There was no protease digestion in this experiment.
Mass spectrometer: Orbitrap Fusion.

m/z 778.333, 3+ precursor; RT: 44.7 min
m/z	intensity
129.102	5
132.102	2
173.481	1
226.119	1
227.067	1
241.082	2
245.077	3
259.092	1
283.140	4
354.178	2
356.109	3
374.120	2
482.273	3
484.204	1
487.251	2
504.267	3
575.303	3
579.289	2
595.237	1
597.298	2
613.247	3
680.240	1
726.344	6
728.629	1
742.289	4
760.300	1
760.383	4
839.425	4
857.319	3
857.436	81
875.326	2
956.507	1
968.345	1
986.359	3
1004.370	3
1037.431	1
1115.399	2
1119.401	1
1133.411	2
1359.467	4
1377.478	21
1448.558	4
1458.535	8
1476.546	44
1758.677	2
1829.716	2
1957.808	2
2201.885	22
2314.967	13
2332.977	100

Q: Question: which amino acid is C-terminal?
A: Leucine or isoleucine, symbol L/I.

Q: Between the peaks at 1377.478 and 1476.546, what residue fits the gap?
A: The residue mass of valine (V) is 99.068, which matches the gap of 99.068.

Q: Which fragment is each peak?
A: y1 at 132.102 | y4 at 504.267 | y5 at 575.303 | y7 at 760.383 | y8 at 857.436 | y9 at 956.507 | b2 at 259.092 | b3 at 374.120 | b6 at 760.300 | b7 at 875.326 | b8 at 1004.370 | b9 at 1133.411 | b11 at 1377.478 | b12 at 1476.546 | b15 at 1758.677 | b16 at 1829.716 | b17 at 1957.808 | b19 at 2201.885 | y8-H2O at 839.425 | b2-H2O at 241.082 | b3-H2O at 356.109 | b4-H2O at 484.204 | b5-H2O at 613.247 | b6-H2O at 742.289 | b7-H2O at 857.319 | b8-H2O at 986.359 | b9-H2O at 1115.399 | b11-H2O at 1359.467 | b11-H2O++ at 680.240 | b12-H2O at 1458.535 | a12 at 1448.558 | parent at 2332.977 | int(ED-H2O) at 227.067 | int(ED) at 245.077 | int(PGQ) at 283.140 | int(PGQA) at 354.178 | int(PGQAK) at 482.273 | int(PGQAKD) at 597.298

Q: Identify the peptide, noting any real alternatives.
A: EEDKEEDEEEDVPGQAKDEL, confident, 99%

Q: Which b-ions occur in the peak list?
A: b2, b3, b6, b7, b8, b9, b11, b12, b15, b16, b17 and b19.